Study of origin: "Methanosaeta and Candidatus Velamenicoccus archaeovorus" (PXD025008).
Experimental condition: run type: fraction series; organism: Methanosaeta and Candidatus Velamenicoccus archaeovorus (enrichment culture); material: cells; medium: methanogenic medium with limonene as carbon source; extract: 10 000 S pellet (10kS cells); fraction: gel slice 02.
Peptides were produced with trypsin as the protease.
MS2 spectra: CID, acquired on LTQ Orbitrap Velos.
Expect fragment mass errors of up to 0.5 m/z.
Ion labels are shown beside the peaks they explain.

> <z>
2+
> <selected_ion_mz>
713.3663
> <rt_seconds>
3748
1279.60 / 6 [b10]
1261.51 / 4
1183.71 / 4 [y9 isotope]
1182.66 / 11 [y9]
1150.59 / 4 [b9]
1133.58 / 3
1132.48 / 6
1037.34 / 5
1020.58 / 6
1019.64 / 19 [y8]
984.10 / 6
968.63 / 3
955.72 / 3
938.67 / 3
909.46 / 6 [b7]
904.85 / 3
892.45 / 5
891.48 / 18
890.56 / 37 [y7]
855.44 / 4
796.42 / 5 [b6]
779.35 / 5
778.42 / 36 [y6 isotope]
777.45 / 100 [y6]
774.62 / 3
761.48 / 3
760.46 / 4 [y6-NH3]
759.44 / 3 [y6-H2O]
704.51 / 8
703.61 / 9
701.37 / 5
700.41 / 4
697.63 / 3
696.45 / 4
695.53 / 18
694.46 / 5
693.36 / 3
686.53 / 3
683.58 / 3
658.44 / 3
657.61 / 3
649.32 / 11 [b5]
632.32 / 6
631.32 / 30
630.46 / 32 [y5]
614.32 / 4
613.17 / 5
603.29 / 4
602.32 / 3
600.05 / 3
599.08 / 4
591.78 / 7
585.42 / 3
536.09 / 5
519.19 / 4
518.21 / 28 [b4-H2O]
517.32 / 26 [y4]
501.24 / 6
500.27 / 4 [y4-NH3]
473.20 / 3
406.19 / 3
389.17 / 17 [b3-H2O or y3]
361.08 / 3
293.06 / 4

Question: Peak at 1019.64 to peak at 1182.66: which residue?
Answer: A gap of 163.02 fits tyrosine (Y), residue mass 163.06.

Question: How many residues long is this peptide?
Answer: Residue count: 11.

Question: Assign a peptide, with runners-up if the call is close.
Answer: ENYEIFLQLEK (99%)

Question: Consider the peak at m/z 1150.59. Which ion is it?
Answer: The signal at m/z 1150.59 corresponds to b9, namely the first 9 residues (ENYEIFLQL), charge 1+.

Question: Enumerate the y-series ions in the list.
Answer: y4, y5, y6, y7, y8 and y9.